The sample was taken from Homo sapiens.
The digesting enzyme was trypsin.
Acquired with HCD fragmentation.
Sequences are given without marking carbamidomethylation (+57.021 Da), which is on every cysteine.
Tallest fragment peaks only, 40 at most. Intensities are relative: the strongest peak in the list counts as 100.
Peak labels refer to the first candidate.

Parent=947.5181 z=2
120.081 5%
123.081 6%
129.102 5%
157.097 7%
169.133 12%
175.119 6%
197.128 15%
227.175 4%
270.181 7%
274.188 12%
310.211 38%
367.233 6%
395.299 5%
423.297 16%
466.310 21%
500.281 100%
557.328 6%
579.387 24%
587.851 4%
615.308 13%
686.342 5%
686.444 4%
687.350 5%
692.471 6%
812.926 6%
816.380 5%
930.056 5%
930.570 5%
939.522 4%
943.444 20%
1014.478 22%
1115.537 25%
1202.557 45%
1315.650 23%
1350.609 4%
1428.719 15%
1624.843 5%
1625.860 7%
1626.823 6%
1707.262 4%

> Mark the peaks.
175.12 y1+ +R
274.19 y2+ +V
500.28 y4+ +PE
615.31 y5+ +D
686.34 y6+ +A
943.44 y8+ +QE
1014.48 y9+ +A
1115.54 y10+ +T
1202.56 y11+ +S
1315.65 y12+ +L
1428.72 y13+ +L
1624.84 y15+ +PV
812.93 y15++
157.10 b1+ +(carb)-L
270.18 b2+ +L
367.23 b3+ +P
466.31 b4+ +V
579.39 b5+ +L
692.47 b6+ +L
129.10 a1+
169.13 internal PV-CO
197.13 internal PV
227.18 internal LL
310.21 internal LPV
423.30 internal LPVL
1625.86 y15+ isotope

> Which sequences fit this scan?
(carb)-LLPVLLSTAQEADPEVR
Match probability: 99%